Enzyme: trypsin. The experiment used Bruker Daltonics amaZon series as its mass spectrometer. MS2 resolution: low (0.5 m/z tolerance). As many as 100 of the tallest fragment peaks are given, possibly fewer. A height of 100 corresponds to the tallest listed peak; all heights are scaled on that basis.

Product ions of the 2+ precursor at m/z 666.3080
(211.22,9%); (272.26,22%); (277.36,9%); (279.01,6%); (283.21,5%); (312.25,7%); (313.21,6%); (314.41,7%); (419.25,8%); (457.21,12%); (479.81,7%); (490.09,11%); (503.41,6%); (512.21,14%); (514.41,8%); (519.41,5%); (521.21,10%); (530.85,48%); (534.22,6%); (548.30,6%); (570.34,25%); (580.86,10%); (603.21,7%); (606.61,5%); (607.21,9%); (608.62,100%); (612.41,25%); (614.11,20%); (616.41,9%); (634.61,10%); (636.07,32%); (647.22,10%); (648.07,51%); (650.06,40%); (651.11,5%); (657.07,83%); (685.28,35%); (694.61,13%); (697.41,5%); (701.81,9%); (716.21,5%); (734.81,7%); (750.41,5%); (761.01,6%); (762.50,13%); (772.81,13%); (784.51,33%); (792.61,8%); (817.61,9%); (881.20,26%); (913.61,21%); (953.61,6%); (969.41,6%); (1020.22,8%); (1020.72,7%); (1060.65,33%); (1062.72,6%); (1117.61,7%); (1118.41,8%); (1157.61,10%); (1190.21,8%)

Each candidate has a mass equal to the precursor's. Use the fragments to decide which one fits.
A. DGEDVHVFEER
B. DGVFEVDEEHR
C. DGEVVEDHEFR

(B)
Matches (b and y ions) = 3 for A, 16 for B and 3 for C.

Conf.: very strong, 99%
Fragment annotation: 272.26 is b3; 312.25 is y2; 419.25 is b4; 457.21 is y7++; 530.85 is y8++; 548.30 is b5; 570.34 is y4; 647.22 is b6; 657.07 is precursor-H2O++; 685.28 is y5; 762.50 is b7; 784.51 is y6; 913.61 is y7; 1020.72 is b9; 1060.65 is y8; 1157.61 is b10